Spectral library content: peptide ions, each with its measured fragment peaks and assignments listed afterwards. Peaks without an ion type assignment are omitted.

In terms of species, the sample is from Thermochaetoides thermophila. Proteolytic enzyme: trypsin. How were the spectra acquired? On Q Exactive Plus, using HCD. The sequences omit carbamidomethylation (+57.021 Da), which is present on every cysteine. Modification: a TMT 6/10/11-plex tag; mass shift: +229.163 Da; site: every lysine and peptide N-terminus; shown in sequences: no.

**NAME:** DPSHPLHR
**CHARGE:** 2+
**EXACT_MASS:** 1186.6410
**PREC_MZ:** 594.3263
idx	m/z	intensidad	asignación
1	110.07	88	Imm-H
2	157.11	15	y1-H2O
3	158.09	18	y1-NH3
4	175.12	240	y1
5	230.17	108	cleaved tag
6	295.15	64	y2-NH3
7	312.18	39	y2
8	333.67	16	b4 2+
9	345.20	540	b1
10	348.20	24	internal HPL
11	438.74	15	b6 2+
12	442.25	17	b2
13	505.29	50	y4-NH3
14	507.27	34	b7 2+
15	522.31	131	y4
16	529.28	46	b3
17	585.32	99	prec-H2O 2+
18	585.81	194	prec-NH3 2+
19	638.34	81	a4
20	648.33	22	b4-H2O
21	659.37	26	y5
22	666.34	234	b4
23	669.35	34	internal PSHPLH
24	746.40	23	y6
25	763.39	19	b5
26	825.44	23	y7-H2O
27	826.43	59	y7-NH3
28	843.46	999	y7
29	848.48	49	a6
30	876.48	109	b6
31	985.54	49	a7
32	1013.53	87	b7
END
Reliability: very strong

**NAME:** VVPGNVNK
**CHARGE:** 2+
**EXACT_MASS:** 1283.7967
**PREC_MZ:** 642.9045
idx	m/z	intensidad	asignación
1	230.17	297	cleaved tag
2	301.24	158	a1
3	329.24	457	b1
4	368.19	14	internal VPGN
5	376.27	106	y1
6	400.31	81	a2
7	428.31	553	b2
8	429.26	55	y6 2+
9	478.79	34	y7 2+
10	490.32	107	y2
11	582.38	15	b4
12	589.39	56	y3
13	633.90	21	prec-H2O 2+
14	634.39	65	prec-NH3 2+
15	686.40	15	y4-NH3
16	696.42	40	b5
17	703.43	21	y4
18	760.45	74	y5
19	795.49	31	b6
20	840.48	48	y6-NH3
21	857.50	999	y6
22	909.53	29	b7
23	939.55	13	y7-NH3
24	956.57	238	y7
END
Reliability: very strong